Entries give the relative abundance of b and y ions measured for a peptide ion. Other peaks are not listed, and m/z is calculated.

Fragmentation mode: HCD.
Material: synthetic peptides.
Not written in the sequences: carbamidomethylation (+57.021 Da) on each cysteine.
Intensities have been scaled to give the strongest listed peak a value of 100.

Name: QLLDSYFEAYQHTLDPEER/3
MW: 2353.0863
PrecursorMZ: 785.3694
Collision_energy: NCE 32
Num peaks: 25
175.119 14 y1
242.150 14 b2
304.162 13 y2
355.234 6 b3
433.204 3 y3
498.741 5 y8^2+
530.257 100 y4
644.302 5 y10^2+
645.284 10 y5
679.820 7 y11^2+
744.342 9 y12^2+
748.346 4 b12^2+
758.368 12 y6
817.876 11 y13^2+
859.416 20 y7
899.408 4 y14^2+
942.924 6 y15^2+
996.467 21 b8
996.474 21 y8
1000.437 6 y16^2+
1056.979 6 y17^2+
1113.521 3 y18^2+
1124.533 7 y9
1358.626 3 b11
1358.634 3 y11

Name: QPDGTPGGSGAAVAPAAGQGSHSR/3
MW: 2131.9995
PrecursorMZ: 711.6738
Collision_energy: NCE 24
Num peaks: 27
226.119 1 b2
262.151 1 y2
484.239 28 y10^2+
499.215 7 b5
519.757 11 y11^2+
543.263 2 y5
569.292 1 y12^2+
640.329 2 y14^2+
728.343 6 y7
740.866 4 y17^2+
769.377 3 y18^2+
797.342 1 b9
799.381 3 y8
817.903 100 y19^2+
854.364 1 b10
868.427 2 y20^2+
870.418 2 y9
896.938 2 y21^2+
954.451 1 y22^2+
967.470 32 y10
996.438 8 b12
1038.508 8 y11
1095.506 2 b13
1137.576 2 y12
1166.544 6 b14
1208.613 2 y13
1634.799 1 y19

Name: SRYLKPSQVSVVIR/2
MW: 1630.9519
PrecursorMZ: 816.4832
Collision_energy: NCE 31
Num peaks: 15
175.119 76 y1
244.140 26 b2
288.203 8 y2
407.204 13 b3
520.288 10 b4
556.843 12 y10^2+
623.351 15 b11^2+
648.383 33 b5
672.885 17 b12^2+
984.584 100 y9
1112.679 16 y10
1225.763 11 y11
1344.763 8 b12
1388.826 41 y12
1457.848 27 b13

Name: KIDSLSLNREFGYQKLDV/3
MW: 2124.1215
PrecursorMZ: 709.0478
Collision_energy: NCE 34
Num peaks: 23
118.086 65 y1
233.113 88 y2
242.186 75 b2
346.197 14 y3
357.213 100 b3
444.245 8 b4
474.292 75 y4
514.298 8 b9^2+
557.329 18 b5
578.820 12 b10^2+
644.361 20 b6
652.354 14 b11^2+
680.865 30 b12^2+
757.445 10 b7
762.396 46 b13^2+
784.907 13 y13^2+
822.436 15 y7
826.426 95 b14^2+
841.449 10 y14^2+
890.473 15 b15^2+
969.504 12 y8
999.021 30 y17^2+
1004.529 12 b17^2+

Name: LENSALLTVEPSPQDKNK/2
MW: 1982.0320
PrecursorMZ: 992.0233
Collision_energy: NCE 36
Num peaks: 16
147.113 10 y1
243.134 50 b2
261.156 19 y2
357.177 20 b3
389.251 23 y3
444.209 17 b4
504.278 19 y4
515.246 24 b5
628.330 12 b6
729.389 88 y6
816.421 15 y7
913.474 100 y8
1042.516 28 y9
1141.585 24 y10
1242.632 41 y11
1355.717 19 y12

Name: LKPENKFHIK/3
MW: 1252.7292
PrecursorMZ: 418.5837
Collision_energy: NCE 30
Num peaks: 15
147.113 19 y1
242.186 6 b2
260.197 9 y2
272.666 2 y4^2+
393.735 4 y6^2+
397.256 7 y3
458.256 3 y7^2+
497.777 10 b8^2+
506.782 100 y8^2+
544.324 10 y4
570.830 9 y9^2+
672.419 4 y5
786.462 11 y6
915.505 9 y7
1012.557 2 y8

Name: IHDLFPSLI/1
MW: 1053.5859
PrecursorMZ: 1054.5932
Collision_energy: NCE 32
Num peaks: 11
245.186 4 y2
251.150 41 b2
366.177 100 b3
429.271 28 y4
479.261 73 b4
576.339 16 y5
626.330 82 b5
723.382 4 b6
810.414 5 b7
923.499 9 b8
941.509 4 y8